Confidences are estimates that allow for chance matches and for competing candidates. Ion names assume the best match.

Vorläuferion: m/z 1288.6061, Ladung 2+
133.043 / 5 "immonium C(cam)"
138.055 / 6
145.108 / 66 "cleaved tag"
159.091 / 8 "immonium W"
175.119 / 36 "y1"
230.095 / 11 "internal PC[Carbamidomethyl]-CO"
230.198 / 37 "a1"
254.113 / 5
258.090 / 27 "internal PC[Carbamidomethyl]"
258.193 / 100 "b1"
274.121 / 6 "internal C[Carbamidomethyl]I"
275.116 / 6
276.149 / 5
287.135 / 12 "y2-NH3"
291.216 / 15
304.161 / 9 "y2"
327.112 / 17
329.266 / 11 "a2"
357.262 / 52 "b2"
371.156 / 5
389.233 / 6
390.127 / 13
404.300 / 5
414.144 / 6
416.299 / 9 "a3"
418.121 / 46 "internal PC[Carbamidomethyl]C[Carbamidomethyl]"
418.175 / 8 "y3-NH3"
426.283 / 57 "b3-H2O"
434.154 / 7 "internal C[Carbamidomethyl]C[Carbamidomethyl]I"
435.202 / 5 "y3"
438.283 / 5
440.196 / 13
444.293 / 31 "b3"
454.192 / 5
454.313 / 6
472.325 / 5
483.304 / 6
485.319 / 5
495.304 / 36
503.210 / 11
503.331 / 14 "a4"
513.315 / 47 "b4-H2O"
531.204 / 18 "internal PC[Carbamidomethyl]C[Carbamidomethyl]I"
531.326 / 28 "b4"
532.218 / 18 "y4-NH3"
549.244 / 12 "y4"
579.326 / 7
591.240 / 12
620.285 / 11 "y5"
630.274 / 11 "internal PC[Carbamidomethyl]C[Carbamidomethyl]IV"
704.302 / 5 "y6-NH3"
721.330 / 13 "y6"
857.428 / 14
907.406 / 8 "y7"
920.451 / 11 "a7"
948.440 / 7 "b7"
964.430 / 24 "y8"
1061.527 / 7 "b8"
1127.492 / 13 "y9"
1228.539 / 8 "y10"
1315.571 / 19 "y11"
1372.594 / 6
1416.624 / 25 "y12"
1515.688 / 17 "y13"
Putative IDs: {"[iTRAQ4plex]-LVSSPC[Carbamidomethyl]C[Carbamidomethyl]IVTSTYGWTANMER": 0.99}
Mods: an iTRAQ 4-plex tag on the N-terminus, carbamidomethylation on C6 and carbamidomethylation on C7
Calculated monoisotopic mass: 2575.1991 Da
Mass error: -0.6 ppm
Matched intensity: 79%
Protein match: Heat shock protein HSP 90-beta (Hsp90ab1, P11499)
Organism: Mus musculus
Measured neutral mass: 2575.198 Da
Order not fixed by the main ion series: P5-C7

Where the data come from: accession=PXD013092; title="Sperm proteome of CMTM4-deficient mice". Organism: Mus musculus. Enzyme: trypsin. Data acquired on Q Exactive.